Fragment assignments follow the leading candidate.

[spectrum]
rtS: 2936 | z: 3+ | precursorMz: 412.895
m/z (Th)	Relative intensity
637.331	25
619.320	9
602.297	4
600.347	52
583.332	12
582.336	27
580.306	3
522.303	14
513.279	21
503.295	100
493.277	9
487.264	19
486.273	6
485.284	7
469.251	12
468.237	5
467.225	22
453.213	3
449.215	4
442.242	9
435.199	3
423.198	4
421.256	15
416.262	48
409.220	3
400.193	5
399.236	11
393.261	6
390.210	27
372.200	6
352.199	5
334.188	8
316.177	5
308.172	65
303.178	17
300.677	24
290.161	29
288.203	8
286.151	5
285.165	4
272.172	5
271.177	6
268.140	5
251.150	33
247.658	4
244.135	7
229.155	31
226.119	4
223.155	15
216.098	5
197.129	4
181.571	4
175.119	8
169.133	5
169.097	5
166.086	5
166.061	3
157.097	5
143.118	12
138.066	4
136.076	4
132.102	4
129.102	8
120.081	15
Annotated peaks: 132.102: y1 | 288.203: y2 | 416.262: y3 | 503.295: y4 | 600.347: y5 | 300.677: y5++ | 308.172: b3 | 421.256: b4 | 522.303: b5 | 637.331: b6 | 271.177: y2-NH3 | 399.236: y3-NH3 | 485.284: y4-H2O | 486.273: y4-NH3 | 582.336: y5-H2O | 290.161: b3-H2O | 619.320: b6-H2O | 143.118: a2 | 393.261: a4 | 216.098: int. SQ | 223.155: int. LH-CO | 251.150: int. LH | 285.165: int. QR | 334.188: int. HLT-H2O | 352.199: int. HLT | 372.200: int. SQR | 467.225: int. HLTD | 469.251: int. PSQR
Leading candidate: GLHLTDPSQRL (very strong, 99%)
Modifications: none
Molecular formula: C53H89N17O17
Share of listed intensity explained: 67%
Protein's organism: Homo sapiens
Observed mass: 1235.663 Da
Stretches of unproven order: G1-H3

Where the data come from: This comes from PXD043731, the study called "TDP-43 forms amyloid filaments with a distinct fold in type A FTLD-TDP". The biological source of the sample is Homo sapiens. Cleavage enzyme: chymotrypsin. How were the spectra acquired? On Orbitrap Eclipse, using HCD.